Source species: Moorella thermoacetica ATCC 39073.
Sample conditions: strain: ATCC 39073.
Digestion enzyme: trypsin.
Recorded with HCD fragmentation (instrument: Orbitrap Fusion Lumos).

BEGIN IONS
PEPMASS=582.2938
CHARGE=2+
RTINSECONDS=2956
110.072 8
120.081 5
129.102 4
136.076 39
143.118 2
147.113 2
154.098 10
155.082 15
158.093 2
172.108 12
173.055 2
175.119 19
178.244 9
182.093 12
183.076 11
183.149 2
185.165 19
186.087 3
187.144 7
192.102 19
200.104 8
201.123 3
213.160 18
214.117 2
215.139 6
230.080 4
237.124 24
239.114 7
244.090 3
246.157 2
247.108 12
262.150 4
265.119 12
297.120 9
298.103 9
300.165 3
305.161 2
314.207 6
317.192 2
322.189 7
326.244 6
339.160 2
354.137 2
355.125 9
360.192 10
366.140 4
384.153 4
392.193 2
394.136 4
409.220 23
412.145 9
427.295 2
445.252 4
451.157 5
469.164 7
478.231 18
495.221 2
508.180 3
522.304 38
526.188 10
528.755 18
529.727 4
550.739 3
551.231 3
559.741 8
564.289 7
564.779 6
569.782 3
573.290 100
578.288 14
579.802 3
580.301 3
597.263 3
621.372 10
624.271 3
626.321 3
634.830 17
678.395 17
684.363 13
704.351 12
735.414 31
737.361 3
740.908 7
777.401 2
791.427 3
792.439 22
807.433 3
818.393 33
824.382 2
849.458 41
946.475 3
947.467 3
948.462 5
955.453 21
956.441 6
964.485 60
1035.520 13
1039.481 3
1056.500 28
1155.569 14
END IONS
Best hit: QADGGGGVLSFR (secure)
Modified residues: none | Calculated mass: 1162.5731 Da | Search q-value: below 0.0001 | Neutral mass: 1162.573 Da
Matched peaks:
ion	m/z
y1	175.119
y2	322.189
y3	409.220
y4	522.304
y5	621.372
y6	678.395
y7	735.414
y8	792.439
y9	849.458
y10	964.485
y11	1035.520
b2	200.104
y1-NH3	158.093
y2-NH3	305.161
y3-NH3	392.193
y10-H2O	946.475
y10-NH3	947.467
b2-H2O	182.093
b2-NH3	183.076
b3-H2O	297.120
b3-NH3	298.103
b4-H2O	354.137
b4-NH3	355.125
b5-NH3	412.145
b6-NH3	469.164
b7-NH3	526.188
b8-H2O	624.271
b9-H2O	737.361
a2	172.108
parent-H2O^2	573.290
int(DG)	173.055
int(VL-CO)	185.165
int(LS)	201.123
int(VL)	213.160
int(GGV)	214.117
int(DGG)	230.080
immonium F	120.081
Further peaks fit a co-eluting peptide: YTIVIVTHNMQQAAR, charge 3, m/z 582.31; its peaks: y2 246.157, b2 265.119, y3 317.192, y4 445.252, y6 704.351, y7 818.393, y8 955.453, y9 1056.500, y10 1155.569